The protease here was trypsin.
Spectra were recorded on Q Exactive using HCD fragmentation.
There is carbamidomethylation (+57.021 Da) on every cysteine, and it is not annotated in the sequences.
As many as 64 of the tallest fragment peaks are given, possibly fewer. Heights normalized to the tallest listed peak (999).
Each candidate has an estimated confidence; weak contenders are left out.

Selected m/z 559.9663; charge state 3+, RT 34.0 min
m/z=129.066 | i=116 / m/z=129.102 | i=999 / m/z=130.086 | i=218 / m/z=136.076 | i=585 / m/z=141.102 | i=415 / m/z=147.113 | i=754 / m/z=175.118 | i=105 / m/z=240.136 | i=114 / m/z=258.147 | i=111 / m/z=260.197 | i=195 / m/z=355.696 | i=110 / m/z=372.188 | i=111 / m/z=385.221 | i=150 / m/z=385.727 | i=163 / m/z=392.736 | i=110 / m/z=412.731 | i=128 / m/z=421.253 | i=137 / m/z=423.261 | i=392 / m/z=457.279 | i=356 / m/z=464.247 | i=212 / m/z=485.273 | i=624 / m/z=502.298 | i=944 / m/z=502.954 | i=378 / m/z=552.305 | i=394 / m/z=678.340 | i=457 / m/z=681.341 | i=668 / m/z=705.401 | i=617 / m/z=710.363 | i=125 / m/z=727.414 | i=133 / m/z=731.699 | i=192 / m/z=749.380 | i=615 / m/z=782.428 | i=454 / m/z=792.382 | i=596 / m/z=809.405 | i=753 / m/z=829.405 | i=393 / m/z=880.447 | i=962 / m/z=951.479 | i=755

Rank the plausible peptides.
1. KENLK(gg)AAQEEYIK, 98%

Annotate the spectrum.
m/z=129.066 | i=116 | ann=unknown / m/z=129.102 | i=999 | ann=y1-H2O / m/z=130.086 | i=218 | ann=y1-NH3 / m/z=136.076 | i=585 | ann=immonium Y / m/z=141.102 | i=415 | ann=unknown / m/z=147.113 | i=754 | ann=y1 / m/z=175.118 | i=105 | ann=unknown / m/z=240.136 | i=114 | ann=b2-H2O / m/z=258.147 | i=111 | ann=b2 / m/z=260.197 | i=195 | ann=y2 / m/z=355.696 | i=110 | ann=b5-NH3++ / m/z=372.188 | i=111 | ann=b3 / m/z=385.221 | i=150 | ann=int K(gg)AA / m/z=385.727 | i=163 | ann=unknown / m/z=392.736 | i=110 | ann=unknown / m/z=412.731 | i=128 | ann=unknown / m/z=421.253 | i=137 | ann=unknown / m/z=423.261 | i=392 | ann=y3 / m/z=457.279 | i=356 | ann=a4 / m/z=464.247 | i=212 | ann=unknown / m/z=485.273 | i=624 | ann=b4 / m/z=502.298 | i=944 | ann=unknown / m/z=502.954 | i=378 | ann=unknown / m/z=552.305 | i=394 | ann=y4 / m/z=678.340 | i=457 | ann=unknown / m/z=681.341 | i=668 | ann=y5 / m/z=705.401 | i=617 | ann=unknown / m/z=710.363 | i=125 | ann=unknown / m/z=727.414 | i=133 | ann=b5 / m/z=731.699 | i=192 | ann=unknown / m/z=749.380 | i=615 | ann=unknown / m/z=782.428 | i=454 | ann=unknown / m/z=792.382 | i=596 | ann=y6-NH3 / m/z=809.405 | i=753 | ann=y6 / m/z=829.405 | i=393 | ann=unknown / m/z=880.447 | i=962 | ann=y7 / m/z=951.479 | i=755 | ann=y8